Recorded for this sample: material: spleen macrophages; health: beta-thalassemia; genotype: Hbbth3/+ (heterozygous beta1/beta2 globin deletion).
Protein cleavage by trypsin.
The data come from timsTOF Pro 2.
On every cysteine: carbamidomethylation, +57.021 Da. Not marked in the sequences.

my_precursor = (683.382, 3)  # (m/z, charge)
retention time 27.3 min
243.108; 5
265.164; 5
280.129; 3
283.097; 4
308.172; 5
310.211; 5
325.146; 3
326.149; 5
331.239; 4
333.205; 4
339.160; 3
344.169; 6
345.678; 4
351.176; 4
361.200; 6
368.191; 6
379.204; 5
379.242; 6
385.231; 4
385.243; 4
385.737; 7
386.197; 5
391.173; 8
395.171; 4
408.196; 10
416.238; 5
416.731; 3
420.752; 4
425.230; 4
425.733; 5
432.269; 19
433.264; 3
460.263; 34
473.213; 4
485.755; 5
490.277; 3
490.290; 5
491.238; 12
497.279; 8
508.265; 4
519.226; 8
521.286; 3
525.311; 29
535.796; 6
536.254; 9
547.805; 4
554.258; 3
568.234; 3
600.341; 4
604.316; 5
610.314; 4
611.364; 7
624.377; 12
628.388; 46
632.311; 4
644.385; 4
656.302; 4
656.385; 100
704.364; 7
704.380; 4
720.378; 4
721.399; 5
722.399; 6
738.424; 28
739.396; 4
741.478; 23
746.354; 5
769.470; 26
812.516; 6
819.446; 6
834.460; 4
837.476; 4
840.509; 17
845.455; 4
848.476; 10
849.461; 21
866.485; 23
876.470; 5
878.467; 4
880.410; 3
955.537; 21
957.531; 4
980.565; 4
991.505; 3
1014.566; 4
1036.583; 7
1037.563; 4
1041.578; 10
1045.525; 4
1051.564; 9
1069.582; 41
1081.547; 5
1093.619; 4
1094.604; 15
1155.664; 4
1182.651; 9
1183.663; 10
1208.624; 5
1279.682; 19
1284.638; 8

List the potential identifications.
{"RFGVPVIADGGIQNVGHIAK": "high, 99%"}

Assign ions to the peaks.
243.11: internal QN; 308.17: internal GHI; 310.21: internal PVI; 331.24: y3; 333.21: a3; 344.17: b3-17; 361.20: b3; 385.24: b7^2+; 408.20: internal NVGH; 420.75: b8^2+; 425.23: y8-17^2+; 432.27: a4; 460.26: b4; 490.29: y9^2+; 525.31: y5; 624.38: y6; 628.39: a6; 656.39: b6; 704.38: b14-17^2+; 721.40: y7-17; 738.42: y7; 741.48: a7; 769.47: b7; 812.52: a8; 840.51: b8; 849.46: y8-17; 866.49: y8; 955.54: b9; 1036.58: y10; 1041.58: a11; 1051.56: b11-18; 1069.58: b11; 1093.62: y11; 1182.65: b12; 1183.66: b12 13C; 1208.62: y12; 1279.68: y13

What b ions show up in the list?
b3, b4, b6, b7, b8, b9, b11 and b12.

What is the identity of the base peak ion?
m/z 656.385 is b6: the first 6 residues (RFGVPV), charge 1+.

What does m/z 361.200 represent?
It is b3 at m/z 361.200: the first 3 residues (RFG), charge 1+.

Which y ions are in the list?
y3, y5, y6, y7, y8, y9, y10, y11, y12 and y13.